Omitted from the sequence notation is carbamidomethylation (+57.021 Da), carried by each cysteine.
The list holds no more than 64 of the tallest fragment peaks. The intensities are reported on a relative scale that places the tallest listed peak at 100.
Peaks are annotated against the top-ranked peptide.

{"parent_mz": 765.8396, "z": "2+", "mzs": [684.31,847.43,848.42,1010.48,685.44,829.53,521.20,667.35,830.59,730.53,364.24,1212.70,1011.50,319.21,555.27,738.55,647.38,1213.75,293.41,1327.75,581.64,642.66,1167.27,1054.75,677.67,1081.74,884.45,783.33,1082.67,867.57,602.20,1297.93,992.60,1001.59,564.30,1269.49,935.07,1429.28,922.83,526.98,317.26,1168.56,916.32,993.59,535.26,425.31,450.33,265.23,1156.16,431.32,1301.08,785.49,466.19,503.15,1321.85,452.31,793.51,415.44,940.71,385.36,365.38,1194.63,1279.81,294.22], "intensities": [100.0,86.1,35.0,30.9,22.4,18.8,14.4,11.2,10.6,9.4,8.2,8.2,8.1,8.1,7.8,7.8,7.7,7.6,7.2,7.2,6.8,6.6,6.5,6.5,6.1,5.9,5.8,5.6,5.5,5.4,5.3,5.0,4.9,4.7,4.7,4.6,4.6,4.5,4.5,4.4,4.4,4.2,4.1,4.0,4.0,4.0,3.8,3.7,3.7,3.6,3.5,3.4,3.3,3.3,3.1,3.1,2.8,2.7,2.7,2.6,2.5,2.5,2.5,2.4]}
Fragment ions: 319.21 (y2), 450.33 (y3), 521.20 (y4), 684.31 (y5), 783.33 (y6), 884.45 (y7), 364.24 (b3), 647.38 (b5), 847.43 (b7), 1010.48 (b8), 1212.70 (b10), 667.35 (y5-NH3), 829.53 (b7-H2O), 992.60 (b8-H2O), 1194.63 (b10-H2O), 265.23 (a2), 365.38 (b3 M+1), 685.44 (y5 M+1), 830.59 (b7-H2O M+1), 848.42 (b7 M+1), 1011.50 (b8 M+1), 1213.75 (b10 M+1)
Best candidate: YEAPWTVYAMNW
Match confidence: 99%
Formula: C74H95N15O19S | Theoretical neutral mass: 1529.6649 Da | Error: -0.2 ppm | Intensity explained: 67% | Protein: DDB1- and CUL4-associated factor 7 (Dcaf7, P61963) | Location: 13-24 | Taxon: Mus musculus | Measured neutral mass: 1529.665 Da | Stretches of unproven order: Y1-A3, P4-W5, N11-W12

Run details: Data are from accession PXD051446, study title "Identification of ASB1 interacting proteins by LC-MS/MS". Organism(s): Mus musculus. Conditions of this sample: material: testis; treatment: anti-ASB1 immunoprecipitation; extract: immunoprecipitate, in-gel tryptic digest. The digest was prepared with trypsin. Spectrometer: LTQ Orbitrap Velos. Fragment masses are of low resolution, good to about 0.5 m/z.